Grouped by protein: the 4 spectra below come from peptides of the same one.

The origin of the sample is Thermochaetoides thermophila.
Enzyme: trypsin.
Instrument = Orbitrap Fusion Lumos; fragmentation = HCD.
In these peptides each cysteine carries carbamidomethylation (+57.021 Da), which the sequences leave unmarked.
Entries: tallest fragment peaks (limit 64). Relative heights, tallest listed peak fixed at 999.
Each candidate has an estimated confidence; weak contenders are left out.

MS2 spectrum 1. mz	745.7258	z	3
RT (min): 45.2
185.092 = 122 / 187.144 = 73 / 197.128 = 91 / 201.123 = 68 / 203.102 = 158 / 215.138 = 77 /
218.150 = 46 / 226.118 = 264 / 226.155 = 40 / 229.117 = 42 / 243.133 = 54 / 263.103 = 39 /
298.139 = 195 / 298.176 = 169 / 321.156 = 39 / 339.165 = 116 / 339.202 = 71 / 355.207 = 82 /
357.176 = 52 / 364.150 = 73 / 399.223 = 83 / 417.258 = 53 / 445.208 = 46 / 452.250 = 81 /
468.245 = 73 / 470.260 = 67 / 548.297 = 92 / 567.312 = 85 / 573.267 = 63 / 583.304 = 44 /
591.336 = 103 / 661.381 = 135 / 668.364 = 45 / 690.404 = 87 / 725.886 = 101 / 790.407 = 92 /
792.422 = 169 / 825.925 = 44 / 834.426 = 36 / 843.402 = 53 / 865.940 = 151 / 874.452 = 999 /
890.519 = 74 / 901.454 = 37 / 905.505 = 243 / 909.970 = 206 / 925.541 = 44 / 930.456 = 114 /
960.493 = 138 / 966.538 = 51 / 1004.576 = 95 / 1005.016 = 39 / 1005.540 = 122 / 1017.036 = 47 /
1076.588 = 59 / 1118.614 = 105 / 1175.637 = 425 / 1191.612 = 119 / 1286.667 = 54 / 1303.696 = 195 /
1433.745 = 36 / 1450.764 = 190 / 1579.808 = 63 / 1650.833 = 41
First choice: TTITAPAEFQGNVLMLMNKR 99%
Ion assignments:
185.092 = 122 b2-H2O / 187.144 = 73 int(TI-CO) / 197.128 = 91 int(TI-H2O) / 201.123 = 68 ? / 203.102 = 158 b2 / 215.138 = 77 int(TI) /
218.150 = 46 ? / 226.118 = 264 ? / 226.155 = 40 ? / 229.117 = 42 ? / 243.133 = 54 ? / 263.103 = 39 ? /
298.139 = 195 int(PAE) / 298.176 = 169 b3-H2O / 321.156 = 39 ? / 339.165 = 116 ? / 339.202 = 71 ? / 355.207 = 82 ? /
357.176 = 52 ? / 364.150 = 73 ? / 399.223 = 83 b4-H2O / 417.258 = 53 y3 / 445.208 = 46 int(PAEF) / 452.250 = 81 ? /
468.245 = 73 ? / 470.260 = 67 b5-H2O / 548.297 = 92 y4 / 567.312 = 85 b6-H2O / 573.267 = 63 int(PAEFQ) / 583.304 = 44 ? /
591.336 = 103 ? / 661.381 = 135 y5 / 668.364 = 45 ? / 690.404 = 87 ? / 725.886 = 101 y12²⁺ / 790.407 = 92 y13²⁺ /
792.422 = 169 y6 / 825.925 = 44 y14²⁺ / 834.426 = 36 ? / 843.402 = 53 ? / 865.940 = 151 y15-NH3²⁺ / 874.452 = 999 y15²⁺ /
890.519 = 74 ? / 901.454 = 37 y16-NH3²⁺ / 905.505 = 243 y7 / 909.970 = 206 y16²⁺ / 925.541 = 44 ? / 930.456 = 114 ? /
960.493 = 138 y17²⁺ / 966.538 = 51 ? / 1004.576 = 95 y8 / 1005.016 = 39 ? / 1005.540 = 122 ? / 1017.036 = 47 y18²⁺ /
1076.588 = 59 ? / 1118.614 = 105 y9 / 1175.637 = 425 y10 / 1191.612 = 119 ? / 1286.667 = 54 y11-NH3 / 1303.696 = 195 y11 /
1433.745 = 36 y12-NH3 / 1450.764 = 190 y12 / 1579.808 = 63 y13 / 1650.833 = 41 y14

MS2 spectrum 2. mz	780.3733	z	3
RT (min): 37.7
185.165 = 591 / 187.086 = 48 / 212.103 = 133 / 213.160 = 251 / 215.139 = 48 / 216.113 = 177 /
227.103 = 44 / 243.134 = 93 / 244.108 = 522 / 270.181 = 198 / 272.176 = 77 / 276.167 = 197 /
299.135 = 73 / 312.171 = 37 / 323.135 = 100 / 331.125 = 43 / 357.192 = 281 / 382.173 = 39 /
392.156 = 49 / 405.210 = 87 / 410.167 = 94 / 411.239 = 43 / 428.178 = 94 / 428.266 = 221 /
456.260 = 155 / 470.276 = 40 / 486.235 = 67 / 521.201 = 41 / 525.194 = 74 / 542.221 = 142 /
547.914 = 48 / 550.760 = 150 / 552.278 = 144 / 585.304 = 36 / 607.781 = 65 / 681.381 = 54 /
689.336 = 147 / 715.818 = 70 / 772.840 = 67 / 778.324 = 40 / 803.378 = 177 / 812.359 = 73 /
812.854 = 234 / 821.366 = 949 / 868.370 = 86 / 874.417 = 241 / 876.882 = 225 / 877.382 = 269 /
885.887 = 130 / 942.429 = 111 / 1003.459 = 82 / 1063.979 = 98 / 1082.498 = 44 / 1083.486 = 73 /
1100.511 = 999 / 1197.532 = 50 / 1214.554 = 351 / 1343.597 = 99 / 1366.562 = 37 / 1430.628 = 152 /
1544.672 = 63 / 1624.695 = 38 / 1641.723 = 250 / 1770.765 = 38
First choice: VIGWIEPNSENPEANHFETR 99%
Ion assignments:
185.165 = 591 a2 / 187.086 = 48 ? / 212.103 = 133 int(PN) / 213.160 = 251 b2 / 215.139 = 48 int(IE-CO) / 216.113 = 177 int(GW-CO) /
227.103 = 44 int(EP) / 243.134 = 93 int(IE) / 244.108 = 522 int(GW) / 270.181 = 198 b3 / 272.176 = 77 ? / 276.167 = 197 y2 /
299.135 = 73 int(PNS) / 312.171 = 37 ? / 323.135 = 100 ? / 331.125 = 43 int(NSE) / 357.192 = 281 int(IGW) / 382.173 = 39 ? /
392.156 = 49 ? / 405.210 = 87 y3 / 410.167 = 94 ? / 411.239 = 43 ? / 428.178 = 94 int(EPNS) / 428.266 = 221 a4 /
456.260 = 155 b4 / 470.276 = 40 int(IGWI) / 486.235 = 67 int(GWIE) / 521.201 = 41 ? / 525.194 = 74 ? / 542.221 = 142 int(PNSEN) /
547.914 = 48 ? / 550.760 = 150 y9²⁺ / 552.278 = 144 y4 / 585.304 = 36 ? / 607.781 = 65 y10²⁺ / 681.381 = 54 ? /
689.336 = 147 y5 / 715.818 = 70 y12²⁺ / 772.840 = 67 y13²⁺ / 778.324 = 40 ? / 803.378 = 177 y6 / 812.359 = 73 y14-H2O²⁺ /
812.854 = 234 y14-NH3²⁺ / 821.366 = 949 y14²⁺ / 868.370 = 86 ? / 874.417 = 241 y7 / 876.882 = 225 y15-H2O²⁺ / 877.382 = 269 y15-NH3²⁺ /
885.887 = 130 y15²⁺ / 942.429 = 111 y16²⁺ / 1003.459 = 82 y8 / 1063.979 = 98 y18²⁺ / 1082.498 = 44 y9-H2O / 1083.486 = 73 y9-NH3 /
1100.511 = 999 y9 / 1197.532 = 50 y10-NH3 / 1214.554 = 351 y10 / 1343.597 = 99 y11 / 1366.562 = 37 ? / 1430.628 = 152 y12 /
1544.672 = 63 y13 / 1624.695 = 38 y14-NH3 / 1641.723 = 250 y14 / 1770.765 = 38 y15

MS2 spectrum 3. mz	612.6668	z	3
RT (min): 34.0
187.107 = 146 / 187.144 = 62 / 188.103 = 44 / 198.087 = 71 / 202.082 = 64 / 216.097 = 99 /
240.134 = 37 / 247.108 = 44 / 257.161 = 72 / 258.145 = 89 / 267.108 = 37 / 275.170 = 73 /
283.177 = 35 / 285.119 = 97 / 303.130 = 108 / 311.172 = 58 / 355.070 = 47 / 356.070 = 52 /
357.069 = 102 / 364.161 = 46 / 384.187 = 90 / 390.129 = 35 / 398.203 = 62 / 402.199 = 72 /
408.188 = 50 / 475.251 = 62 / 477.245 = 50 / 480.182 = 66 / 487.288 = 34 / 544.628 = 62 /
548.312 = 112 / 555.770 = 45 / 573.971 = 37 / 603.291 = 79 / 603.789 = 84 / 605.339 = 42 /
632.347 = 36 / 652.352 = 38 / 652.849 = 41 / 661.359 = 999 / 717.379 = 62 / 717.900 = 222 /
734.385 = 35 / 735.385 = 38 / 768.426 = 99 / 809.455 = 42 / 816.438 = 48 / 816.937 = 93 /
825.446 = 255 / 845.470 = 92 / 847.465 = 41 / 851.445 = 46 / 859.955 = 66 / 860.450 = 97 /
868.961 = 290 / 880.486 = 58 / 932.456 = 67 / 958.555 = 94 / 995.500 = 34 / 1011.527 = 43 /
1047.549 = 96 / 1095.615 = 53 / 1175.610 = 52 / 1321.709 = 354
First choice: VSNTIPEHLKELAEQK 99%
Ion assignments:
187.107 = 146 b2 / 187.144 = 62 ? / 188.103 = 44 int(NT-CO) / 198.087 = 71 int(NT-H2O) / 202.082 = 64 int(SN) / 216.097 = 99 int(NT) /
240.134 = 37 ? / 247.108 = 44 ? / 257.161 = 72 y2-H2O / 258.145 = 89 y2-NH3 / 267.108 = 37 int(EH) / 275.170 = 73 y2 /
283.177 = 35 ? / 285.119 = 97 int(SNT-H2O) / 303.130 = 108 int(SNT) / 311.172 = 58 ? / 355.070 = 47 ? / 356.070 = 52 ? /
357.069 = 102 ? / 364.161 = 46 int(PEH) / 384.187 = 90 b4-H2O / 390.129 = 35 ? / 398.203 = 62 ? / 402.199 = 72 b4 /
408.188 = 50 ? / 475.251 = 62 y4 / 477.245 = 50 int(IPEH) / 480.182 = 66 ? / 487.288 = 34 ? / 544.628 = 62 ? /
548.312 = 112 y9²⁺ / 555.770 = 45 ? / 573.971 = 37 ? / 603.291 = 79 ? / 603.789 = 84 ? / 605.339 = 42 int(PEHLK) /
632.347 = 36 ? / 652.352 = 38 y11-H2O²⁺ / 652.849 = 41 y11-NH3²⁺ / 661.359 = 999 y11²⁺ / 717.379 = 62 y6 / 717.900 = 222 y12²⁺ /
734.385 = 35 int(PEHLKE) / 735.385 = 38 ? / 768.426 = 99 y13²⁺ / 809.455 = 42 ? / 816.438 = 48 y14-H2O²⁺ / 816.937 = 93 y14-NH3²⁺ /
825.446 = 255 y14²⁺ / 845.470 = 92 y7 / 847.465 = 41 ? / 851.445 = 46 ? / 859.955 = 66 y15-H2O²⁺ / 860.450 = 97 y15-NH3²⁺ /
868.961 = 290 y15²⁺ / 880.486 = 58 ? / 932.456 = 67 ? / 958.555 = 94 y8 / 995.500 = 34 ? / 1011.527 = 43 ? /
1047.549 = 96 ? / 1095.615 = 53 y9 / 1175.610 = 52 ? / 1321.709 = 354 y11

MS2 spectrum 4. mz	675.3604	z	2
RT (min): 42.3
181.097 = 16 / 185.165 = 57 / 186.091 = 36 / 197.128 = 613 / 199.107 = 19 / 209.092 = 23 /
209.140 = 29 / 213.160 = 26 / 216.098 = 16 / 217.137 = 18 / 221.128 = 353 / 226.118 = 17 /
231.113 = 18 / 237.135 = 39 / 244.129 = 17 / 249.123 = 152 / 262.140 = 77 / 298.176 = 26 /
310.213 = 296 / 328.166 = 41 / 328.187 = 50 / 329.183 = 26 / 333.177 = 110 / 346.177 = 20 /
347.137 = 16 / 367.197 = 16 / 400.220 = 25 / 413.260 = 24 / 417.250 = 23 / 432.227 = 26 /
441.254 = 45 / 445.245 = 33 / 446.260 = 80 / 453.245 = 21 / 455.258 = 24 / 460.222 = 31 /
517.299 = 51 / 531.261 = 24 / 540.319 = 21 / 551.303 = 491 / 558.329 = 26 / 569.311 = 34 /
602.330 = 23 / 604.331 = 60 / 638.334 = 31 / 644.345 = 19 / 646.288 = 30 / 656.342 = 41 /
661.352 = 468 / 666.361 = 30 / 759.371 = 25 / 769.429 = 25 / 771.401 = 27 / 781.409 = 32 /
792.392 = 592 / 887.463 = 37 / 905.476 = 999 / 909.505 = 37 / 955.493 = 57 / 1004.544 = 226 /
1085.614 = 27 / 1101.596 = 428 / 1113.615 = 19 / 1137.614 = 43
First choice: FTPVLMGSALADK 99%
Ion assignments:
181.097 = 16 int(TP-H2O) / 185.165 = 57 int(VL-CO) / 186.091 = 36 ? / 197.128 = 613 int(PV) / 199.107 = 19 int(TP) / 209.092 = 23 ? /
209.140 = 29 ? / 213.160 = 26 int(VL) / 216.098 = 16 int(GSA) / 217.137 = 18 ? / 221.128 = 353 a2 / 226.118 = 17 ? /
231.113 = 18 b2-H2O / 237.135 = 39 ? / 244.129 = 17 y2-H2O / 249.123 = 152 b2 / 262.140 = 77 y2 / 298.176 = 26 int(TPV) /
310.213 = 296 int(PVL) / 328.166 = 41 b3-H2O / 328.187 = 50 ? / 329.183 = 26 int(GSAL) / 333.177 = 110 y3 / 346.177 = 20 b3 /
347.137 = 16 int(MGSA) / 367.197 = 16 ? / 400.220 = 25 ? / 413.260 = 24 ? / 417.250 = 23 a4 / 432.227 = 26 ? /
441.254 = 45 int(PVLM) / 445.245 = 33 b4 / 446.260 = 80 y4 / 453.245 = 21 y9²⁺ / 455.258 = 24 ? / 460.222 = 31 ? /
517.299 = 51 y5 / 531.261 = 24 ? / 540.319 = 21 b5-H2O / 551.303 = 491 y11²⁺ / 558.329 = 26 b5 / 569.311 = 34 ? /
602.330 = 23 ? / 604.331 = 60 y6 / 638.334 = 31 ? / 644.345 = 19 ? / 646.288 = 30 ? / 656.342 = 41 ? /
661.352 = 468 y7 / 666.361 = 30 p-H2O²⁺ / 759.371 = 25 ? / 769.429 = 25 ? / 771.401 = 27 ? / 781.409 = 32 ? /
792.392 = 592 y8 / 887.463 = 37 y9-H2O / 905.476 = 999 y9 / 909.505 = 37 ? / 955.493 = 57 ? / 1004.544 = 226 y10 /
1085.614 = 27 ? / 1101.596 = 428 y11 / 1113.615 = 19 ? / 1137.614 = 43 ?

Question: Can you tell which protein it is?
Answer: Elongation factor G, mitochondrial (MEF1, G0SBX5, Chaetomium thermophilum).

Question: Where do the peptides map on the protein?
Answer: VSNTIPEHLKELAEQK (790-805), FTPVLMGSALADK (848-860), VIGWIEPNSENPEANHFETR (1101-1120), TTITAPAEFQGNVLMLMNKR (1200-1219).

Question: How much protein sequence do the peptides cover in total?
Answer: Covered residues: 69/1292 (5%).